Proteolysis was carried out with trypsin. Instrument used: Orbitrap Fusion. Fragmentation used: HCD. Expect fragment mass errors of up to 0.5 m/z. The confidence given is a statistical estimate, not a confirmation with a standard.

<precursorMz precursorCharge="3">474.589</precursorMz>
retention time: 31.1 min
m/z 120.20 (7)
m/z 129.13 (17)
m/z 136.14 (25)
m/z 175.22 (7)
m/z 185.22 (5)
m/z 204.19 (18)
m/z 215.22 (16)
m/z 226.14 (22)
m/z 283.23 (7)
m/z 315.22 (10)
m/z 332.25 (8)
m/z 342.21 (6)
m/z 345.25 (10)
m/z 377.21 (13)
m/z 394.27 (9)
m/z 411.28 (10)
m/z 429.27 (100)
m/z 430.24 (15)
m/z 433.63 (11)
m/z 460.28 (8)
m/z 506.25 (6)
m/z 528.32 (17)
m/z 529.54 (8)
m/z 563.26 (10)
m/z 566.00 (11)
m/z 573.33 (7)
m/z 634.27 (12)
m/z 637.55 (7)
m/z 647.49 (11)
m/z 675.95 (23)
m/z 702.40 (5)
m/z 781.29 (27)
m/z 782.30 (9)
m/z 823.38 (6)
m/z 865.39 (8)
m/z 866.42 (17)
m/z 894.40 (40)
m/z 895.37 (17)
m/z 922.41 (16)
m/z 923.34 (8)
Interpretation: AGYARN[Deamidated]FLVPQGK
Confidence: high
Other candidates: none
Modifications: deamidation on N6; Formula: C65H100N18O18; Monoisotopic mass: 1420.7463 Da; Cleavages seen: 9 of 12; Order not shown by the fragments: A4-N6, G12-K13
Identified fragments:
F immonium: 120.20
b2 or y1-H2O: 129.13
Y immonium: 136.14
y2: 204.19
y4++: 215.22
y3-NH3: 315.22
y3: 332.25
b4-H2O: 345.25
y4-H2O: 411.28
y4: 429.27
y4 M+1: 430.24
y5: 528.32
y10++: 566.00
b6: 634.27
y11++: 647.49
y12++: 675.95
b7: 781.29
b7 M+1: 782.30
b8: 894.40
b8 M+1: 895.37